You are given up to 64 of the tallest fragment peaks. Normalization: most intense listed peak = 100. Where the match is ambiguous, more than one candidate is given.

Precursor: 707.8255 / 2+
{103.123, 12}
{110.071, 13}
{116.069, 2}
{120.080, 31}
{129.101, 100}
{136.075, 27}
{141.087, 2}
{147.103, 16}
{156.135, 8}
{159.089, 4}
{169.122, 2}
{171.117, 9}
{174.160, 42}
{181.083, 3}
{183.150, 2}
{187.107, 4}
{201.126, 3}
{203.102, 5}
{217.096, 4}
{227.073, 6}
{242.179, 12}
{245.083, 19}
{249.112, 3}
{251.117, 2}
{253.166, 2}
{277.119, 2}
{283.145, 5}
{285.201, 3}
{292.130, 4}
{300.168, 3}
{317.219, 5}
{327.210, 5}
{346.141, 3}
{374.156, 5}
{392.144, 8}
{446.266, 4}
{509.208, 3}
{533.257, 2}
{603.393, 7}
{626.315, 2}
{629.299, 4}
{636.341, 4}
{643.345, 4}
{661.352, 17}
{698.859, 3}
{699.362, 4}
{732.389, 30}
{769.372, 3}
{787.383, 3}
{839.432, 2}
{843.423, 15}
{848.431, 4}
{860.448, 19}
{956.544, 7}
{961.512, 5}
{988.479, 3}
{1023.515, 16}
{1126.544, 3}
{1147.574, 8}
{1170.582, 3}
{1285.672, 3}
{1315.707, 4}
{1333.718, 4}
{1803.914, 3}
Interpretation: EDFYQASQEGIK
Confidence: 0.99
Formula: C62H91N15O23; Monoisotopic mass: 1413.6412 Da; Precursor mass error: -3.4 ppm; Explained intensity: 50%; Cleavages seen: 7 of 11; Measured neutral mass: 1413.636 Da; Order taken from the database: E1-D2, S7-Q8, G10-K12
Peak labels:
120.080: imm(F)
129.101: y1-H2O
136.075: imm(Y)
317.219: y3
392.144: b3
446.266: y4
643.345: y6-H2O
661.352: y6
732.389: y7
843.423: y8-NH3
860.448: y8
1023.515: y9
1170.582: y10

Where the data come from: Digestion protease: trypsin.